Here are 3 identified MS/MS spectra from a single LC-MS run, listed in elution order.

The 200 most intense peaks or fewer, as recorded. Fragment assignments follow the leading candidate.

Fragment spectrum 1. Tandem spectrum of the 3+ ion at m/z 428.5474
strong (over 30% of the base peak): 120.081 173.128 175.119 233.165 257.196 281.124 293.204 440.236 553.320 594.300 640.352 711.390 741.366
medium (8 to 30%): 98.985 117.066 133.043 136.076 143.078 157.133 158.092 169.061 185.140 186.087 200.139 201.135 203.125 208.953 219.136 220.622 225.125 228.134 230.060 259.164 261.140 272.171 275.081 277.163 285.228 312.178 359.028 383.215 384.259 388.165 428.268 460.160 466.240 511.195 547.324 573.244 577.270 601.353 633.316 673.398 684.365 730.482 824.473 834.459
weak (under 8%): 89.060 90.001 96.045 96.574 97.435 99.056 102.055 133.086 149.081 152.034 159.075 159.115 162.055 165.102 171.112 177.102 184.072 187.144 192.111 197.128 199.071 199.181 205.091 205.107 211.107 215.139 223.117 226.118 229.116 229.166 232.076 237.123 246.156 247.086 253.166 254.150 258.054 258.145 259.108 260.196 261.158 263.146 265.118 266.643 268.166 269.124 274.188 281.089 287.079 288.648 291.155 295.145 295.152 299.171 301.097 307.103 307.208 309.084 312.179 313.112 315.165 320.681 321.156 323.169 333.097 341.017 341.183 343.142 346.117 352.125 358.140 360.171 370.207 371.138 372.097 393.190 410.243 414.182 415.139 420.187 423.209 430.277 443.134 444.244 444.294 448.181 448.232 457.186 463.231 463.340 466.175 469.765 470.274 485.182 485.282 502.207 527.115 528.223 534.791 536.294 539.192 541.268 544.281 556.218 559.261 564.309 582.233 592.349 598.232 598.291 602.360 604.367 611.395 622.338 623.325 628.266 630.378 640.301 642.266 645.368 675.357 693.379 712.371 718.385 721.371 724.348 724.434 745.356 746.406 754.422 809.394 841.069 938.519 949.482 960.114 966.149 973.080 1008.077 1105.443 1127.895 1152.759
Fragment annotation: y4 (440.24), y6 (640.35), y1 (175.12), y7 (711.39), y5 (553.32), b2-NH3 (169.06), y2 (312.18), C(cam) immonium (133.04), b2 (186.09), y3 (383.22), y4++ (220.62), a2 (158.09), y8 (824.47), b5 (573.24), b4 (460.16), y5++ (277.16), internal-C(cam)NL (388.17), y10-NH3++ (541.27), y4-NH3 (423.21), y6++ (320.68), y7-H2O (693.38), y6-H2O (622.34), internal-NC(cam)NL (502.21), b5-NH3 (556.22), internal-SLG (258.15), y9 (938.52), y2-NH3 (295.15), b3 (346.12), y3++ (192.11), y5-NH3 (536.29), y6-NH3 (623.33), y11-NH3++ (598.29), b4-NH3 (443.13), internal-NLA (299.17), y9++ (469.77)
Putative peptide: ANC(cam)NLASLGAHR
Confidence: very strong, 99%

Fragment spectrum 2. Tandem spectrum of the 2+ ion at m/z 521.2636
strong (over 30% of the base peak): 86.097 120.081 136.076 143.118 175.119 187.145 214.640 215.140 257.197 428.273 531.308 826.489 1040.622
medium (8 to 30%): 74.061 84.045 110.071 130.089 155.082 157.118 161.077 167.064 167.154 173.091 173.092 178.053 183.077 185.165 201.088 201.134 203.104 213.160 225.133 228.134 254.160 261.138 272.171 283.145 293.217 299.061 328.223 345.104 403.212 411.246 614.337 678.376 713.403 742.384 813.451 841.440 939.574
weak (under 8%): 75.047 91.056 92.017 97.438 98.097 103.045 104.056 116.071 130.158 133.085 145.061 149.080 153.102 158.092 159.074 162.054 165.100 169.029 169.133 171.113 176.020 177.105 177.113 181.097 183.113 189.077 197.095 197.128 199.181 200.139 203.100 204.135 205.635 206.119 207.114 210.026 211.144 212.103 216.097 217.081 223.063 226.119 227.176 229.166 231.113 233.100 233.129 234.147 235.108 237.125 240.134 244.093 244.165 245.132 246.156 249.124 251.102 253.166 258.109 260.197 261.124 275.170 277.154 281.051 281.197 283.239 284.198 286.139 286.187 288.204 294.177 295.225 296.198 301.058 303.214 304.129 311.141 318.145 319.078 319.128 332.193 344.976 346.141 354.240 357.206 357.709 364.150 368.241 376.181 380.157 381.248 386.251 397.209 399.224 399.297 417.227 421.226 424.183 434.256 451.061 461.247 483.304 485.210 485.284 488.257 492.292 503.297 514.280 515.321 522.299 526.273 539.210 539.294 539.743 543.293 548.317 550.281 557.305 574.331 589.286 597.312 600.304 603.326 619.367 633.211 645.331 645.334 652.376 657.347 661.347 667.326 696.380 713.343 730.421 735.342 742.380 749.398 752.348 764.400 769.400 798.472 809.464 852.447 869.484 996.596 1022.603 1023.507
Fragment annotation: Y immonium (136.08), y4 (531.31), F immonium (120.08), y5 (678.38), b2 (201.09), a2 (173.09), E-H2O immonium (84.05), b2-H2O (183.08), y6 (841.44), y4-NH3 (514.28), b3-H2O (346.14), b3 (364.15), y3 (434.26), y2 (303.21), y2-NH3 (286.19), y3-NH3 (417.23), y5-NH3 (661.35), y6++ (421.23)
Putative peptide: EAYFPMRK
Confidence: very strong, 99%

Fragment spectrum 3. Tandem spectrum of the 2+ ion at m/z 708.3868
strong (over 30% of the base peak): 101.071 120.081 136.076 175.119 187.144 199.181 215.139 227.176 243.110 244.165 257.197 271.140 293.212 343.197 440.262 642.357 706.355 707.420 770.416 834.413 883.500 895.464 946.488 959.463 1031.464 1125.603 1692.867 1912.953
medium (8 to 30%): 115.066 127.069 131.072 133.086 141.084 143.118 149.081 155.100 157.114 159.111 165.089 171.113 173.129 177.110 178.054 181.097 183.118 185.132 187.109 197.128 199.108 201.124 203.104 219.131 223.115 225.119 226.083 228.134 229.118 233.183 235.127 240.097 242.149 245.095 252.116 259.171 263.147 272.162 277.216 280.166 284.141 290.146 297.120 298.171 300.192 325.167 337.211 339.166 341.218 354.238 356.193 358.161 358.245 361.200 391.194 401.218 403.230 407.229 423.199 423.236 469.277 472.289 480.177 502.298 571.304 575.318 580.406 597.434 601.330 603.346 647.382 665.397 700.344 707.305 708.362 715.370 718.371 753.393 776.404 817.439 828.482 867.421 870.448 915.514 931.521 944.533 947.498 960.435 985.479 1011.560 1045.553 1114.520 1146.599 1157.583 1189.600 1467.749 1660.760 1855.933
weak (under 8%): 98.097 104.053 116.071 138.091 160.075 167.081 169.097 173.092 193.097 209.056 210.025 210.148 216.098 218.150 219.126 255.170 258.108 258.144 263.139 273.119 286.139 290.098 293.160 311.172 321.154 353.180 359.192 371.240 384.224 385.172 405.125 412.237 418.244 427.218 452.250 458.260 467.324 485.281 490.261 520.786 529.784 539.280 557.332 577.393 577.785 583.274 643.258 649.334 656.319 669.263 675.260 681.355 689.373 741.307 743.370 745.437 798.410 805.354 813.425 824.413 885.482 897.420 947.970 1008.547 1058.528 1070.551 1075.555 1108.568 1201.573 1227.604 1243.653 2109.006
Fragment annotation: y1 (175.12), a2 (199.18), y7-CH4SO (770.42), y6 (706.36), y7 (834.41), y8-CH4SO (883.50), y6-CH4SO (642.36), b2 (227.18), y10-CH4SO (1125.60), Q immonium (101.07), b3 (341.22), y9-CH4SO (1011.56), b4 (469.28), y10 (1189.60), y3 (403.23), y2 (290.15), y4 (502.30), b4-NH3 (452.25), y9 (1075.56), y2-NH3 (273.12), y5 (649.33), y9-NH3 (1058.53), M immonium (104.05)
Putative peptide: LINQLQGM(ox)VLDR
Confidence: strong, 90%

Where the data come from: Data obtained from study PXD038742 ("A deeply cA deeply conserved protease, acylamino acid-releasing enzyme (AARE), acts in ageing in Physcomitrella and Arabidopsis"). Protonema extracts; anti-GFP (GFP-Trap) immunoprecipitation of Citrine-tagged AARE; SDS-PAGE band excision or on-bead trypsin digestion, C18 StageTips; nanoLC-MS/MS on Orbitrap Q Exactive Plus; Mascot and MaxQuant label-free quantification. The protease here was trypsin.